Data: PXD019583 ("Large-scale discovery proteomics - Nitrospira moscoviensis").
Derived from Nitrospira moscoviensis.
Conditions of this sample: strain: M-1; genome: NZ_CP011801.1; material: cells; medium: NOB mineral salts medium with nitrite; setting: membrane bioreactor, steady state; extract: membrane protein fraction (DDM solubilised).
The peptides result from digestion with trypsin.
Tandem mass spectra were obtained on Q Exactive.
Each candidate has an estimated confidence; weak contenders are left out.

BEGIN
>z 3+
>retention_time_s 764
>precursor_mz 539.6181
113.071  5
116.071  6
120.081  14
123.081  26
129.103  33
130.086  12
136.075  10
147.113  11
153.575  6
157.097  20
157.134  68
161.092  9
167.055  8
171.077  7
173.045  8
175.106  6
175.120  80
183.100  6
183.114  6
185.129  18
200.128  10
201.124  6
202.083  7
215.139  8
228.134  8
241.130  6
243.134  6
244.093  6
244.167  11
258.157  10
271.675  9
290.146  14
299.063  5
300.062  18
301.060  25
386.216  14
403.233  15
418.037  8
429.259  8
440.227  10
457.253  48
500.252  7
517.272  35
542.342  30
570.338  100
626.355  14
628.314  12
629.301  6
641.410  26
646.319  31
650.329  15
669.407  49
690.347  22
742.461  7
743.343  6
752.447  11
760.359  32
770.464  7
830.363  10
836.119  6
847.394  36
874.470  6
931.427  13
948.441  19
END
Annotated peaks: 175.12 y1, 290.15 y2, 403.23 y3, 517.27 y4, 646.32 y5, 760.36 y6, 847.39 y7, 948.44 y8, 258.16 b2, 386.22 b3, 457.25 b4, 570.34 b5, 669.41 b6, 500.25 y4-17, 830.36 y7-17, 241.13 b2-17, 440.23 b4-17, 752.45 b7-18, 429.26 a4, 542.34 a5, 641.41 a6, 157.13 internal-AL-28, 183.11 internal-VT-18, 185.13 internal-AL, 201.12 internal-VT, 202.08 internal-SN, 228.13 internal-NL, 244.09 internal-NE
Candidates, best first:
  TRQALVTSNENLDR 99%
Chemical formula: C65H113N23O25
Calculated monoisotopic mass: 1615.8278 Da
Error: +2.9 ppm
Intensity explained: 64%
Cleavages seen: 12 of 13
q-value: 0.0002
Taxon: Nitrospira moscoviensis